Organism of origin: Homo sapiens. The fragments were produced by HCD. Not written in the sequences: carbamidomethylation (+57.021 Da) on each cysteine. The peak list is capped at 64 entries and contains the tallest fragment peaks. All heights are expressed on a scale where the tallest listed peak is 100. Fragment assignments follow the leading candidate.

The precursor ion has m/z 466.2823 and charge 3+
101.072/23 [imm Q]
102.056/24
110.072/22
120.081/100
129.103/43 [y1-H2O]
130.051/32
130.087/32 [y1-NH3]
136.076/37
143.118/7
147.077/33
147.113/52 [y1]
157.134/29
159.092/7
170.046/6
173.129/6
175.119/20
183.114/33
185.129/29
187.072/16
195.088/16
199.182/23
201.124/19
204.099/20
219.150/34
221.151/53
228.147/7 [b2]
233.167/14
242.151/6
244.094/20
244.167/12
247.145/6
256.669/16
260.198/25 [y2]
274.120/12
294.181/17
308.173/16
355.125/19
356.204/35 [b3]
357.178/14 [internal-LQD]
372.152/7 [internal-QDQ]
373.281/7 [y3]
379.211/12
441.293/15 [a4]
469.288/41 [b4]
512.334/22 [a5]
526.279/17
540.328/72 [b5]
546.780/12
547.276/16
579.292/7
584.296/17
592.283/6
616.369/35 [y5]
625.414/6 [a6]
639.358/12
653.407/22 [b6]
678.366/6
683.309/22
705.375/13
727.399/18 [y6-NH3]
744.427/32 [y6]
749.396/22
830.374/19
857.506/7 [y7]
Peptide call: ARQIALQDQLLK 0.99
Theoretical neutral mass: 1395.8198 Da | Precursor mass error: +3.8 ppm | Share of listed intensity explained: 37% | Source protein: Thyroid receptor-interacting protein 11 (TRIP11, Q15643) | Species: Homo sapiens